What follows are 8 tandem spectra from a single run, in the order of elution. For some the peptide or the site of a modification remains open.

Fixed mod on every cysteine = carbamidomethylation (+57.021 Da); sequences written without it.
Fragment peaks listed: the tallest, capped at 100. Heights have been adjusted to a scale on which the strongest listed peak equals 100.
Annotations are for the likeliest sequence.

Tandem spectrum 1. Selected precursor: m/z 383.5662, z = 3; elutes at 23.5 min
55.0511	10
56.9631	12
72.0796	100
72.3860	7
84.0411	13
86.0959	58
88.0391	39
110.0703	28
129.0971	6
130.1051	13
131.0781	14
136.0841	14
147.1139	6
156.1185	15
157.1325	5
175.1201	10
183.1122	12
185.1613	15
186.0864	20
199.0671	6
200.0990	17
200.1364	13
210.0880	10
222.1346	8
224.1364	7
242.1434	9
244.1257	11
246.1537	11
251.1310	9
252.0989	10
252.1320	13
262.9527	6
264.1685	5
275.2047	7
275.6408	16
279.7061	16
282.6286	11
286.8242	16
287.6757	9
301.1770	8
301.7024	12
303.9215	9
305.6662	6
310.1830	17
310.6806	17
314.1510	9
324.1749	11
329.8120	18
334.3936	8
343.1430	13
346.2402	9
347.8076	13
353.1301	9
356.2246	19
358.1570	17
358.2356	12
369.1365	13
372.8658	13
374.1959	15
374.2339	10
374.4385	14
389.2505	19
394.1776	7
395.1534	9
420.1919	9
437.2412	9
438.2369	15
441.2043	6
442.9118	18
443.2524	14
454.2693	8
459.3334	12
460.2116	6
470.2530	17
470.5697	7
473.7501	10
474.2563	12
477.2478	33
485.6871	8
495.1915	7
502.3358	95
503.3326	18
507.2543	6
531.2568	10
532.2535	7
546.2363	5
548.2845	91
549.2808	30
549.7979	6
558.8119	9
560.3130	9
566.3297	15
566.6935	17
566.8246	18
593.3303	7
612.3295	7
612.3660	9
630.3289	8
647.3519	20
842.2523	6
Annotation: 147.1139 y1 +K, 389.2505 y3 +AK(carb), 502.3358 y4 +I, 477.2478 b4, 548.2845 b5 +A, 647.3519 b6 +V, 324.1749 b6^2, 460.2116 b4-NH3, 531.2568 b5-NH3, 630.3289 b6-NH3, 264.1685 a2, 420.1919 int(YGQA), 72.0796 immonium V, 86.0959 immonium L/I
Matches:
* KYGQAVIAK(carb)K 0.55
* KYGQAVIAKK(carb) 0.35
These differ only in where the modification sits.
Taxon: Haloferax mediterranei

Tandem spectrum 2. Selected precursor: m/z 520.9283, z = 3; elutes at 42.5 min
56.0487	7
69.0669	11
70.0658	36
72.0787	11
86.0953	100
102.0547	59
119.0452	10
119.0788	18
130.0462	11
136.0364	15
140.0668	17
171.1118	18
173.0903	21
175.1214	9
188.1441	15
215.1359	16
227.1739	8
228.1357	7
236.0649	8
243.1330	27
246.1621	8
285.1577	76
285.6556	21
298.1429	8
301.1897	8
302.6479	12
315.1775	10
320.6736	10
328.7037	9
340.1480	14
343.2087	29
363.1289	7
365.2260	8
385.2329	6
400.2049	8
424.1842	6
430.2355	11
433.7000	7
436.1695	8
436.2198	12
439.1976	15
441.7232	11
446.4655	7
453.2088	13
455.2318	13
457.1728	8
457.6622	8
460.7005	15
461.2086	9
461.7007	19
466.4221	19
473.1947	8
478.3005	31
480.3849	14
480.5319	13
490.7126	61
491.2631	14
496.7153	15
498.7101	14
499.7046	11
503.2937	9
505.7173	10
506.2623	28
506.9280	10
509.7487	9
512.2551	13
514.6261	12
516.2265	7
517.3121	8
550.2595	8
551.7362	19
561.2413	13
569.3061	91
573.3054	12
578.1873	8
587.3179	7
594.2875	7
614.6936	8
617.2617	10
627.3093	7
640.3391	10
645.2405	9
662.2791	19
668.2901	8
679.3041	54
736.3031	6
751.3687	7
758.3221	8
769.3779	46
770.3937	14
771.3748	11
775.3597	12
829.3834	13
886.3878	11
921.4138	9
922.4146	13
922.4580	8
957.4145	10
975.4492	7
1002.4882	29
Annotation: 175.1214 y1 +R, 343.2087 y3 +PA, 569.3061 y5 +PE, 285.1577 y5^2, 640.3391 y6 +A, 320.6736 y6^2, 769.3779 y7 +E, 506.2623 y9^2 +EL, 436.2198 b3 +K(carb)TY, 550.2595 b4 +N, 679.3041 b5 +E, 921.4138 b7 +LE, 455.2318 y4-NH3, 751.3687 y7-H2O, 662.2791 b5-NH3, 775.3597 b6-NH3, 975.4492 b8-NH3, 70.0658 immonium P, 86.0953 immonium L/I, 102.0547 immonium E
Matches:
* K(carb)TYNELEAPEPAR 0.90
Mass error: +3.3 ppm; Explained intensity: 39%; Bond coverage: 8 of 12; Taxon: Haloferax mediterranei

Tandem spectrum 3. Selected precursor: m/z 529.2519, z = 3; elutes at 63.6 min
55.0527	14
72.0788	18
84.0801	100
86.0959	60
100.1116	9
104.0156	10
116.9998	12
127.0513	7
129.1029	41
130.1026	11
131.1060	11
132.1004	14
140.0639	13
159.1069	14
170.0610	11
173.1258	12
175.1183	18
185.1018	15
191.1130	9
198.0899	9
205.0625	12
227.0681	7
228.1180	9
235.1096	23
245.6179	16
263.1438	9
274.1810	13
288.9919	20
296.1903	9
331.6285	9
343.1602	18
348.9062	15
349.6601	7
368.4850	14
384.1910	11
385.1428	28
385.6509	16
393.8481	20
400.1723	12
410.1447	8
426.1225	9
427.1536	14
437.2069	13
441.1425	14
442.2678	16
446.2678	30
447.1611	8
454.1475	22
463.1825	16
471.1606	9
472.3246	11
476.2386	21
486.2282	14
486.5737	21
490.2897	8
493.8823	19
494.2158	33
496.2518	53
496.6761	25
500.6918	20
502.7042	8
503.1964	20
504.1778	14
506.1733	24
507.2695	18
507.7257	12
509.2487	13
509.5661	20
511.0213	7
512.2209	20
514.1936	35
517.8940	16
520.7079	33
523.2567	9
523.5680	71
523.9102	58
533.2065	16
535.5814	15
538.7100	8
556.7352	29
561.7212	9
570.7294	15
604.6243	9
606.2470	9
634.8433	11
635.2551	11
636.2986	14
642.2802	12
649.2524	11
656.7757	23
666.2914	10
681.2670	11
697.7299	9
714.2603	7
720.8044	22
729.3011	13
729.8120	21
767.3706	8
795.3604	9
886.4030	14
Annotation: -
Matches: none found

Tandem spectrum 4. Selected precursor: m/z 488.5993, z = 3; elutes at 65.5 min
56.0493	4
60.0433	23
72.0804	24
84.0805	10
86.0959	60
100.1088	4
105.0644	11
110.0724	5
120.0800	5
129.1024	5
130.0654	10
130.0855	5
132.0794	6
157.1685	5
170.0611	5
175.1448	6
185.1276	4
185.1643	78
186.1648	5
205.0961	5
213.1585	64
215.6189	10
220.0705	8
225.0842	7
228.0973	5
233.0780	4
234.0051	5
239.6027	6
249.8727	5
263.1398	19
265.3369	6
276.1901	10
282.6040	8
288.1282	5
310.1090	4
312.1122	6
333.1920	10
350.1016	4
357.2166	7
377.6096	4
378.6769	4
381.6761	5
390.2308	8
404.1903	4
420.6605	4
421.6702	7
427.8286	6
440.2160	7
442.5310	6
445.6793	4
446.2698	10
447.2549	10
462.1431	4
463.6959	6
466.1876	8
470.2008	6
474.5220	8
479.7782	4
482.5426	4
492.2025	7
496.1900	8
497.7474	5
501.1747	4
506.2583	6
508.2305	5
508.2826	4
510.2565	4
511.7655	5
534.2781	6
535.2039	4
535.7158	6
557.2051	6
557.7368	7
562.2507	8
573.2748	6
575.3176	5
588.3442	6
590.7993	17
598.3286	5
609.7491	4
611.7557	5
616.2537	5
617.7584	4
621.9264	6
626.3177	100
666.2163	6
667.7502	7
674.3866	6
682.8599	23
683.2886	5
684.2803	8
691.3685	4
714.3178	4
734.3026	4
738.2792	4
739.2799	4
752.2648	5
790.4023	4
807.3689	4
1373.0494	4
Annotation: 333.1920 y3 +ASR, 446.2698 y4 +L, 575.3176 y5 +E, 674.3866 y6 +V, 590.7993 y12^2, 626.3177 y13^2 +A, 682.8599 y14^2 +L, 213.1585 b2 +VL, 790.4023 b9, 508.2826 b7-H2O, 185.1643 a2, 185.1276 int(LA), 60.0433 immonium S, 72.0804 immonium V, 86.0959 immonium L/I
Matches:
* VLAGGGAIEVELASR with a sodium ion in place of a proton (+21.982 Da) (unlocalised) 0.90

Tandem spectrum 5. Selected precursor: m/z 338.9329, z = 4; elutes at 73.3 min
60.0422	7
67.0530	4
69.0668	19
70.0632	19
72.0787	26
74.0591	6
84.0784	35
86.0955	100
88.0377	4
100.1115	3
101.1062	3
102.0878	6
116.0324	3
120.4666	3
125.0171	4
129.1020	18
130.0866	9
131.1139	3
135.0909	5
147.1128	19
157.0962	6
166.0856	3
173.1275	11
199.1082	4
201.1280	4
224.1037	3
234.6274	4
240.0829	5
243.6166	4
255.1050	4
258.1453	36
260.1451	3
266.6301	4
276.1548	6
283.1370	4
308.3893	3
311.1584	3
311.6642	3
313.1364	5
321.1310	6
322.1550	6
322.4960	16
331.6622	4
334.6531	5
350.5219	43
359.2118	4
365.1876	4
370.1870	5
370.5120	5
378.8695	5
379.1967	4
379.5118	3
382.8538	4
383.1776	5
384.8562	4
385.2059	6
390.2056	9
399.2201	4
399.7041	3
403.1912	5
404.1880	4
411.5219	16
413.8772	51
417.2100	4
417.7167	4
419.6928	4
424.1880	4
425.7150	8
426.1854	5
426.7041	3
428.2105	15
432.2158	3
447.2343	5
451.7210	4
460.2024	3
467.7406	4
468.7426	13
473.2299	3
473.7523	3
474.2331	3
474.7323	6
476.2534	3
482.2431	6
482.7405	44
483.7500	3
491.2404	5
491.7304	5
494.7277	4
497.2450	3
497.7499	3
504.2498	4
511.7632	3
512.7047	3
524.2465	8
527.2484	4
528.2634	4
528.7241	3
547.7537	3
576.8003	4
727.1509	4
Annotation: 147.1128 y1 +K, 74.0591 y1^2, 276.1548 y2 +E, 428.2105 y7^2, 528.2634 y9^2 +TV, 576.8003 y10^2 +P, 399.2201 b4, 129.1020 y1-H2O, 130.0866 y1-NH3, 258.1453 y2-H2O, 419.6928 y7-NH3^2, 468.7426 y8-H2O^2, 173.1275 a2, 385.2059 int(SPTV), 70.0632 immonium P, 72.0787 immonium V, 86.0955 immonium L/I, 101.1062 immonium K
Matches:
* LSPTVSIIDIEK + a potassium ion in place of a proton (+37.956 Da) (site open) 0.90
Taxon: Haloferax mediterranei

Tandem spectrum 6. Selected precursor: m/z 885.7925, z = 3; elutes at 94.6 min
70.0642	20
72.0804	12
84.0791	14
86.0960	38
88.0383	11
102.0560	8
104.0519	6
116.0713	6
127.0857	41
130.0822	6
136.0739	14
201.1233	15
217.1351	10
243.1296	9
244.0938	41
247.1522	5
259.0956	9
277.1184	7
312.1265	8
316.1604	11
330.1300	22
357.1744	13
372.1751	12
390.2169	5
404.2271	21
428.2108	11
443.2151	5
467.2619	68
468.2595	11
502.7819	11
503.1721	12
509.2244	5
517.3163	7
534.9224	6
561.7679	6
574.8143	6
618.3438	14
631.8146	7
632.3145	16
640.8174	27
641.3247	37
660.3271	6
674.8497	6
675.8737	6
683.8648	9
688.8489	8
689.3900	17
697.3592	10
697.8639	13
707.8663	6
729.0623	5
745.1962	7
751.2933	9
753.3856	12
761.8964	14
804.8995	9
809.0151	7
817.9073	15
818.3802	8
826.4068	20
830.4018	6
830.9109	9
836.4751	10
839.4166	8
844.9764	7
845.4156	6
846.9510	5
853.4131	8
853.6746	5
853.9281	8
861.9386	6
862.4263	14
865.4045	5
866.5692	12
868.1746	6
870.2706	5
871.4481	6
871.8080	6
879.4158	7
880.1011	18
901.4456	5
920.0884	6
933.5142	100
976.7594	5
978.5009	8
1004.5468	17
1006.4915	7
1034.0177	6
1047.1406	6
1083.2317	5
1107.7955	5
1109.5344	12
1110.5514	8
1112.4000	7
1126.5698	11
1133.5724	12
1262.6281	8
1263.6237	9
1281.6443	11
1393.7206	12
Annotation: 404.2271 y3 +TQR, 517.3163 y4 +L, 689.3900 y6 +AT, 836.4751 y7 +F, 933.5142 y8 +P, 467.2619 y8^2, 1004.5468 y9 +A, 502.7819 y9^2, 1133.5724 y10 +E, 1262.6281 y11 +E, 631.8146 y11^2, 244.0938 b2 +DQ, 357.1744 b3 +L, 428.2108 b4 +A, 978.5009 b9, 1109.5344 b10 +M, 640.8174 b11^2 +K(carb), 1393.7206 b12 +I, 697.3592 b12^2, 761.8964 b13^2 +E, 826.4068 b14^2 +E, 861.9386 b15^2 +A, 1126.5698 b20^2, 830.9109 y14-NH3^2, 1263.6237 b11-NH3, 632.3145 b11-NH3^2, 688.8489 b12-NH3^2, 753.3856 b13-NH3^2, 817.9073 b14-NH3^2, 853.4131 b15-NH3^2, 901.4456 b16-H2O^2, 88.0383 a1, 880.1011 parent-NH3^3, 330.1300 int(EEA), 372.1751 int(IEE), 443.2151 int(IEEA), 70.0642 immonium P, 72.0804 immonium V, 86.0960 immonium L/I, 102.0560 immonium E, 104.0519 immonium M, 641.3247 b11^2 M+1, 697.8639 b12^2 M+1
Matches:
* DQLASVHINMK(carb)IEEAPFATLTQR 0.85
Mass error: +2.6 ppm; Explained intensity: 61%; Bond coverage: 14 of 22; Taxon: Haloferax mediterranei

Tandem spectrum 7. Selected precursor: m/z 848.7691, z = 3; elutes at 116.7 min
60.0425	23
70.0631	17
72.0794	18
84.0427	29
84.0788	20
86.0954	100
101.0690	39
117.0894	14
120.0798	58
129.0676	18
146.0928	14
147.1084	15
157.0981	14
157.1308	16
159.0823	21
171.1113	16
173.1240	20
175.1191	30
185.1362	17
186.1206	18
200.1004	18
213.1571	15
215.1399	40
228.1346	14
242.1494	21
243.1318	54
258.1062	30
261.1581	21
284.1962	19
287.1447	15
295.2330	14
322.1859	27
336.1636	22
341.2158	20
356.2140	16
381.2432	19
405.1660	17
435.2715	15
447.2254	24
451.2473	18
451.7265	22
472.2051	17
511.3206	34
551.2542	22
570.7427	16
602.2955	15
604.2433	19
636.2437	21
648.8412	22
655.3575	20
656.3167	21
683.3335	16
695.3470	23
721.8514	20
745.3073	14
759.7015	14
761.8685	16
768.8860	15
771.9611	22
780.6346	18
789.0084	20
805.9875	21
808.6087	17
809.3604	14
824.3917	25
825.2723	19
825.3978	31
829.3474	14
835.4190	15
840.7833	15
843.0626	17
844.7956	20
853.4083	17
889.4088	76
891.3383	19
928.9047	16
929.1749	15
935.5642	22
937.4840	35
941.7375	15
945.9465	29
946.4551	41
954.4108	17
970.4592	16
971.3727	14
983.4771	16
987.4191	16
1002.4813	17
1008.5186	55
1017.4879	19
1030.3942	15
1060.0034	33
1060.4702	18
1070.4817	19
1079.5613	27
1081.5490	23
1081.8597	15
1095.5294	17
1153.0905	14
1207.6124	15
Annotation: 175.1191 y1 +R, 322.1859 y2 +F, 435.2715 y3 +L, 695.3470 y5 +EM, 824.3917 y6 +E, 937.4840 y7 +I, 1008.5186 y8 +A, 1079.5613 y9 +A, 1207.6124 y10 +Q, 171.1113 b2 +VA, 284.1962 b3 +L, 511.3206 b5 +LN, 835.4190 b8-NH3, 341.2158 int(LLN), 70.0631 immonium P, 72.0794 immonium V, 86.0954 immonium L/I, 120.0798 immonium F, 825.3978 y6 M+1
Matches:
* VALLNPEDLDGAQQAAIEEMLFR as its M+1 isotope 0.95
Explained intensity: 26%; Bond coverage: 12 of 22; Taxon: Haloferax mediterranei

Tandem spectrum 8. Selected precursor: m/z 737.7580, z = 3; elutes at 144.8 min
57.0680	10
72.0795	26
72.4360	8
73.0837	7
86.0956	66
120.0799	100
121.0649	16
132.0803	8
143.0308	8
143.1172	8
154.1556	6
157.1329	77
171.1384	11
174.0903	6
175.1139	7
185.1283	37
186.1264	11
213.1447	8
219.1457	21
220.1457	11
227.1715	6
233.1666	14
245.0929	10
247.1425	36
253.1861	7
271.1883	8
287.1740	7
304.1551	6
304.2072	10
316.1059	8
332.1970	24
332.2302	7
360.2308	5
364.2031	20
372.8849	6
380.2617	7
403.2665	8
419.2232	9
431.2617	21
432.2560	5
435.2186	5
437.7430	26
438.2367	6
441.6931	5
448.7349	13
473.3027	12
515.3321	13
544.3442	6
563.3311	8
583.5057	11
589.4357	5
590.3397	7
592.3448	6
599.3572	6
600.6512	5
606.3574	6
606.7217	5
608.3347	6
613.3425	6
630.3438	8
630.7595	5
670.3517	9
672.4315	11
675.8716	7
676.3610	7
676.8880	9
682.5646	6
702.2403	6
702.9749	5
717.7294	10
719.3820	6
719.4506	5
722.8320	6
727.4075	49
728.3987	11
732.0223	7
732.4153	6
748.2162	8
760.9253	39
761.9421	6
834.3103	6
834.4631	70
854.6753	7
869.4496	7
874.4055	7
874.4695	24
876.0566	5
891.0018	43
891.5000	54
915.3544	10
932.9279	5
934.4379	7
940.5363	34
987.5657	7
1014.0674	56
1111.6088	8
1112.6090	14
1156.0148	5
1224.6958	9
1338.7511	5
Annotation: 515.3321 y4, 727.4075 y6 +PD, 364.2031 y6^2, 874.4695 y7 +F, 437.7430 y7^2, 987.5657 y8 +L, 675.8716 y11^2 +VE(na)L, 732.4153 y12^2 +L, 760.9253 y13^2 +G, 834.4631 y14^2 +F, 891.0018 y15^2 +L, 940.5363 y16^2 +V, 1014.0674 y17^2 +F, 185.1283 b2 +AL, 332.1970 b3 +F, 431.2617 b4 +V, 544.3442 b5 +L, 1111.6088 b10, 1224.6958 b11 +L, 157.1329 a2, 304.2072 a3, 247.1425 int(FV), 360.2308 int(LFV), 72.0795 immonium V, 86.0956 immonium L/I, 120.0799 immonium F, 891.5000 y15^2 M+1
Matches:
* ALFVLFGLVELLFPDQLVR and a sodium ion in place of a proton (+21.982 Da), position not fixed by the fragments 0.90
Taxon: Haloferax mediterranei

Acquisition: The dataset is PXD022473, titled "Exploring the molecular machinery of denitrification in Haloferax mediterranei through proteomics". The sample comes from Haloferax mediterranei ATCC 33500. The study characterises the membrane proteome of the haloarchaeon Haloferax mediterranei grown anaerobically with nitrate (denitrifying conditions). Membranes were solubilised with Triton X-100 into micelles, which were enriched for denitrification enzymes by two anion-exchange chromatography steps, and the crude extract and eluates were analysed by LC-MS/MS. The sample was digested using trypsin. MS/MS fragmentation: CID.